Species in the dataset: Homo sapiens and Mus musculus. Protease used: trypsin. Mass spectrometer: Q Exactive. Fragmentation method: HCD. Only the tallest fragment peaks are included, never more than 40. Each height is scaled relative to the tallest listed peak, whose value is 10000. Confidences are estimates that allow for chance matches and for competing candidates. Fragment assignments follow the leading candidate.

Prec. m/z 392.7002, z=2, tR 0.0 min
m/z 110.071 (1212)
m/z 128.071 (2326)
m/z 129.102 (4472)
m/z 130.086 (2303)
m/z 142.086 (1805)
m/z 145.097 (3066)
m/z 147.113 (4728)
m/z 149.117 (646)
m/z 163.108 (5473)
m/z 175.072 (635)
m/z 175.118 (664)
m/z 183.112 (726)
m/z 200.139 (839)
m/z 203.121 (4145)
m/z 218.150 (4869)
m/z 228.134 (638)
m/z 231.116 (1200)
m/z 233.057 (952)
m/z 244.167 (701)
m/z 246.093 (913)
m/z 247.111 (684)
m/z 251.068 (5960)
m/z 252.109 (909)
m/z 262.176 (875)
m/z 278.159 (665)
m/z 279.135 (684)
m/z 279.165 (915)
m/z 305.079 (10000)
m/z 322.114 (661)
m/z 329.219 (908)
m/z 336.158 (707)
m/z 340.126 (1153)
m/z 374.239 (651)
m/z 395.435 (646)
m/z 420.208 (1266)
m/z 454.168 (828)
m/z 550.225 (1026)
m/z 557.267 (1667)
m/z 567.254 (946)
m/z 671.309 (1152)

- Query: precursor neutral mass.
  783.386 Da; that is (m/z − 1.00728) times 2.

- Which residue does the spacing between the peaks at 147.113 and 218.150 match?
  The gap amounts to 71.037; the matching residue is alanine (A) at residue mass 71.037.

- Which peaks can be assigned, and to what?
  y1 +K 147.113
y2 +A 218.150
y4 +SD 420.208
y5 +H 557.267
y5^2 279.135
y6 +N 671.309
y6^2 336.158
b2 +IN 228.134
b5 +HSD 567.254
y1-H2O 129.102
y1-NH3 130.086
b5-NH3 550.225
a2 200.139
internal HSD-H2O 322.114
internal HSD 340.126
internal NHSD 454.168
imm H 110.071

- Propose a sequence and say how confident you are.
  INHSDAK 0.98

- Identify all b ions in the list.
  b2 and b5.